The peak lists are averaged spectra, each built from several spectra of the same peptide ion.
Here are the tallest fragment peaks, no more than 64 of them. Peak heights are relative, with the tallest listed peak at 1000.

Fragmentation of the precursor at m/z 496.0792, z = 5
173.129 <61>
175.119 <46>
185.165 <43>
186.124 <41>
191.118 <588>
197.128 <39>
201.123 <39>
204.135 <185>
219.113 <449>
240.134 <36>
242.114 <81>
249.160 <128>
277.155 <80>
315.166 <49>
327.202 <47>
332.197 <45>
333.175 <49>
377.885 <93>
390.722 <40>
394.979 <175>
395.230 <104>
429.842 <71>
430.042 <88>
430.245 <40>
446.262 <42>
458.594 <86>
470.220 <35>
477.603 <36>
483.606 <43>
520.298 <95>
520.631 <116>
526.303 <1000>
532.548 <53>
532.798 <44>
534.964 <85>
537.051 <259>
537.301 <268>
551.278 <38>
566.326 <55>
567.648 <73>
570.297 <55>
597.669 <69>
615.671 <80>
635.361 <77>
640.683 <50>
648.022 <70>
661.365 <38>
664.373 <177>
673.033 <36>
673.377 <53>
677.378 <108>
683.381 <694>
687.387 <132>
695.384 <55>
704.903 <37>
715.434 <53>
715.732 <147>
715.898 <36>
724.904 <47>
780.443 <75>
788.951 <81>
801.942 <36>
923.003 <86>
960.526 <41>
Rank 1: AFLPGSLVDVRPVRDTLH(cam)LEGK [0.85]; AFLPGSLVDVRPVRD(cam)TLHLEGK [0.15]
PTMs: carbamidomethylation on H18 | Formula: C111H182N32O32 | Bond coverage: 11 of 21
Matched peaks for the first candidate:
mz,ion
204.135,y2 +GK
333.175,y3 +E
446.262,y4 +L
661.365,y11^2
788.951,y13^2 +VR
526.303,y13^3
597.669,y15^3 +VD
635.361,y16^3 +L
664.373,y17^3 +S
683.381,y18^3 +G
715.732,y19^3 +P
429.842,y19^5
219.113,b2 +AF
332.197,b3 +L
186.124,y2-H2O
315.166,y3-H2O
780.443,y13-NH3^2
191.118,a2
173.129,int. SL-CO
197.128,int. PV
201.123,int. SL
242.114,int. PGS
430.042,y19^5 13C
430.245,y19^5 13C2

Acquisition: The sample analysed here came from Escherichia coli. The fragmentation method was HCD.